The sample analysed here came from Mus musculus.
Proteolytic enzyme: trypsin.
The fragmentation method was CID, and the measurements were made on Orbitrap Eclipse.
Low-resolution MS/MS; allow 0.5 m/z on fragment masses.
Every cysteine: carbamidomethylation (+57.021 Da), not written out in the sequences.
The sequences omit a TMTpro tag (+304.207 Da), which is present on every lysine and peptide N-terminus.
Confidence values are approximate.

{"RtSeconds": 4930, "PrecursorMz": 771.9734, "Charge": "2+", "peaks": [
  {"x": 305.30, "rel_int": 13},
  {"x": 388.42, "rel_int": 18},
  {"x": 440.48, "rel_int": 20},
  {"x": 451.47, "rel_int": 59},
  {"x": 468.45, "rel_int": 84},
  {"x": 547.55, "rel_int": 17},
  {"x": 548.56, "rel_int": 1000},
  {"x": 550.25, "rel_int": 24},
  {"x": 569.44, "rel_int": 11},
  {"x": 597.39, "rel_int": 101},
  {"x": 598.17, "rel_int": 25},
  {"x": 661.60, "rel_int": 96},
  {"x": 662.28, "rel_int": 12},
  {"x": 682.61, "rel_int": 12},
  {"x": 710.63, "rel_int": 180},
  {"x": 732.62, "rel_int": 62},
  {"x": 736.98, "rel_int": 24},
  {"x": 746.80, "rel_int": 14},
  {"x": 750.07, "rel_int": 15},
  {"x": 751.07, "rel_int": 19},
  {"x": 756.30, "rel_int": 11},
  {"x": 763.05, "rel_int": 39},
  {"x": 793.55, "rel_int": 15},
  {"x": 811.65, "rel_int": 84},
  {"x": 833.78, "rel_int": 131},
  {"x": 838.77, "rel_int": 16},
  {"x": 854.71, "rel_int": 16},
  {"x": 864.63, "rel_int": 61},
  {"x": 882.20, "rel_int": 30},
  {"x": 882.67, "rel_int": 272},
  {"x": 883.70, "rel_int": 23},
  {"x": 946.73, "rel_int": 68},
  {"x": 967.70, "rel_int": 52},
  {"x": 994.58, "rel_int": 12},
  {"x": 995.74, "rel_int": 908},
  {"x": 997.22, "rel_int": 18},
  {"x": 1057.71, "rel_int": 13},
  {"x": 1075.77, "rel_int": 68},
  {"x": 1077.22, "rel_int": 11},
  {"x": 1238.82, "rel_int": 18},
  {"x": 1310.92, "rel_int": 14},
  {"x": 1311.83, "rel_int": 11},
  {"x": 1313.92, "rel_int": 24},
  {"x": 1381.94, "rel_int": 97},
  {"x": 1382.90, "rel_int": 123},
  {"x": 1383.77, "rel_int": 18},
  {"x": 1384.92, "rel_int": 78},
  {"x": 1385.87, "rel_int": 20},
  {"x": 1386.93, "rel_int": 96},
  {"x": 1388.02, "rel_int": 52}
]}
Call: YEITAIPK
ID confidence: 0.99
Modified residues: only the fixed ones; Elemental formula: C60[13C]14H121N11[15N]4O19; Theoretical neutral mass: 1541.9314 Da; Mass error: +0.5 ppm; Intensity explained: 79%; Cleavages seen: 7 of 7; From protein: Nucleoredoxin-like protein 2 (Nxnl2, Q9D531); Measured neutral mass: 1541.932 Da; Order taken from the database: none
Assignments: 440.48 a1 | 451.47 y1 | 468.45 b1 | 548.56 y2 | 569.44 a2 | 597.39 b2 | 661.60 y3 | 710.63 b3 | 732.62 y4 | 763.05 precursor-H2O 2+ | 793.55 b4-H2O | 811.65 b4 | 833.78 y5 | 864.63 b5-H2O | 882.67 b5 | 883.70 b5 M+1 | 946.73 y6 | 967.70 a6 | 995.74 b6 | 1075.77 y7